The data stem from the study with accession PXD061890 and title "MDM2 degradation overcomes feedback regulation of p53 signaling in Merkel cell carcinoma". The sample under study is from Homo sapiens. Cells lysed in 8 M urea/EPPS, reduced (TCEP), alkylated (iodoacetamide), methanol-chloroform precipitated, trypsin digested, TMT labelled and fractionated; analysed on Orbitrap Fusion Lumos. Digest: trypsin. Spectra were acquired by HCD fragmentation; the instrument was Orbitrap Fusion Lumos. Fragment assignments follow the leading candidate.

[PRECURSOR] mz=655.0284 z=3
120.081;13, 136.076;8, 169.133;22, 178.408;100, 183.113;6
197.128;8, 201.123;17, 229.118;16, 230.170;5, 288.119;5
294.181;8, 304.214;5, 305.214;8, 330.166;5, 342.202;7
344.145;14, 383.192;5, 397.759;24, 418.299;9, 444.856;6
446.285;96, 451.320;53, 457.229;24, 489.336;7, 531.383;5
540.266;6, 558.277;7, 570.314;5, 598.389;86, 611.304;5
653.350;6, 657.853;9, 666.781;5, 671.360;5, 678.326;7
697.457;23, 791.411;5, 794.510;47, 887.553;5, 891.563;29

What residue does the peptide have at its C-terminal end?
The residue is lysine (K).

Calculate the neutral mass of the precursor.
1962.063 Da. Working: subtract the proton mass 1.00728 from the m/z, then multiply by 3.

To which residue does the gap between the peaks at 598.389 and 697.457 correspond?
Gap of 99.068 observed, consistent with residue mass 99.068 for valine (V).

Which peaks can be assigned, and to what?
y(1) 451.32
y(2) 598.39
y(3) 697.46
y(4) 794.51
y(4)^2+ 397.76
y(5) 891.56
y(5)^2+ 446.29
b(2) 229.12
b(3) 342.20
b(4) 457.23
b(5) 570.31
b(6) 671.36
b(6)-18 653.35
a(2) 201.12
int PV-28 169.13
int PV 197.13
int TAD 288.12
int PPV 294.18
int DLT 330.17
int DLD 344.15
F immonium 120.08
whole tag 305.21

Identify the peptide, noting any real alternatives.
LDLDLTADSQPPVFK[TMTpro] [firm, 99%]

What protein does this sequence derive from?
Transcription intermediary factor 1-beta (TRIM28, Q13263), residues 493 to 507.